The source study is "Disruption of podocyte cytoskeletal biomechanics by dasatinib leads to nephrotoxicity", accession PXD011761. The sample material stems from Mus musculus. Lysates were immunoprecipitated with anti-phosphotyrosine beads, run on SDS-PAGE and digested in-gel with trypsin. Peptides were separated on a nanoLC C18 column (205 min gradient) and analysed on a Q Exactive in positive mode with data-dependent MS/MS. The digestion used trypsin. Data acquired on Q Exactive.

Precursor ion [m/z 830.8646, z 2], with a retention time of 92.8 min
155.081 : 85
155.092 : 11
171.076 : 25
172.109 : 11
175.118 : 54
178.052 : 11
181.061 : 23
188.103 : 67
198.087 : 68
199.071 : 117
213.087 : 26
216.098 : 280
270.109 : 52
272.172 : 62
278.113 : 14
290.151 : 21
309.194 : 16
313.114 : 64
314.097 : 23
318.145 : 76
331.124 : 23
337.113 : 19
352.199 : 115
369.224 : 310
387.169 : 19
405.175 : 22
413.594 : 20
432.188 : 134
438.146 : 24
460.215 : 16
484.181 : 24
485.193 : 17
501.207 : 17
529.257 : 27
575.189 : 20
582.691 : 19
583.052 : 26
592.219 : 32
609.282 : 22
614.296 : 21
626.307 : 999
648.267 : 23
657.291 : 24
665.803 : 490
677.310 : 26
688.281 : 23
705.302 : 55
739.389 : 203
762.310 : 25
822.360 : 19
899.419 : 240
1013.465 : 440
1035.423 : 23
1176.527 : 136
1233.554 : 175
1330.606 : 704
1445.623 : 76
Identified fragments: y1 (175.118), y2 (272.172), y3 (369.224), y4 (529.257), y5 (626.307), y6 (739.389), y7 (899.419), y8 (1013.465), y9 (1176.527), y10 (1233.554), y11 (1330.606), y11 2+ (665.803), y12 (1445.623), b2 (216.098), b3 (331.124), b5 (485.193), b6 (648.267), b7 (762.310), b9 (1035.423), y3-NH3 (352.199), y5-NH3 (609.282), y11-NH3 2+ (657.291), b2-H2O (198.087), b2-NH3 (199.071), b3-H2O (313.114), b3-NH3 (314.097), a2 (188.103), precursor-NH3 2+ (822.360), int. PG (155.081), int. DP (213.087), int. DPG (270.109), int. YN (278.113), int. PGY (318.145), int. PGYN (432.188), int. YNC[+57.0215] (438.146), int. PGYNC[+57.0215] (592.219), int. PGYNC[+57.0215]L (705.302)
Sequence: NTDPGYNC[+57.0215]LPC[+57.0215]PPR
Estimated probability: 99%
Also possible: n/a
PTMs: carbamidomethylation on C8 and carbamidomethylation on C11
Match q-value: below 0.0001
From protein: Thrombospondin-1 (Thbs1, P35441)
Residues: 610-623
Species: Mus musculus
Measured neutral mass: 1659.715 Da
Order not fixed by the main ion series: N1-T2